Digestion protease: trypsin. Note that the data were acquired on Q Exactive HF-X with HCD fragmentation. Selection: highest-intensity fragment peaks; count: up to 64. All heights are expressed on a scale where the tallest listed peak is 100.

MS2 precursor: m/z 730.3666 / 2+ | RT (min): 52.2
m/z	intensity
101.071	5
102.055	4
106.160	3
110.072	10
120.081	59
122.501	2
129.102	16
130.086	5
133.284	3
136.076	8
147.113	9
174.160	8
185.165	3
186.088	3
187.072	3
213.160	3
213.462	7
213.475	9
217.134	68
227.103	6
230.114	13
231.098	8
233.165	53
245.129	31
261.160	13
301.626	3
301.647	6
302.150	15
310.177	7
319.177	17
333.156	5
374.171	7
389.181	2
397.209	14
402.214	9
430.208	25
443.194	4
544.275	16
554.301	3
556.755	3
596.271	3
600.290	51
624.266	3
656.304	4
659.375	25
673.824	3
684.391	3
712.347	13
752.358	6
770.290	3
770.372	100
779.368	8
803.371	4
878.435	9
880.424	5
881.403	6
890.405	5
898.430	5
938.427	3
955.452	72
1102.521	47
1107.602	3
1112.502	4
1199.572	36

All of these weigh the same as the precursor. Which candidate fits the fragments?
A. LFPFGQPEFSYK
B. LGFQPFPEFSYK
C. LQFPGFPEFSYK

Answer: A (LFPFGQPEFSYK). In terms of matched b and y ions, the counts are 12 for A, 6 for B and 6 for C.

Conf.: 99%
Interpreted peaks: immonium Q 101.071; immonium E 102.055; immonium F 120.081; y1-H2O 129.102; y1-NH3 130.086; immonium Y 136.076; y1 147.113; int GQ 186.088; int FP-CO 217.134; int PE 227.103; a2 233.165; int FP 245.129; b2 261.160; int PFG 302.150; y2 310.177; int FGQ 333.156; int PEF 374.171; y3 397.209; int PFGQ 430.208; y4 544.275; y10^2 600.290; int PEFSY 624.266; int PFGQPE 656.304; y11^2 673.824; y6-H2O 752.358; y6 770.372; y7-H2O 880.424; y7-NH3 881.403; y7 898.430; y8-NH3 938.427; y8 955.452; y9 1102.521; y10 1199.572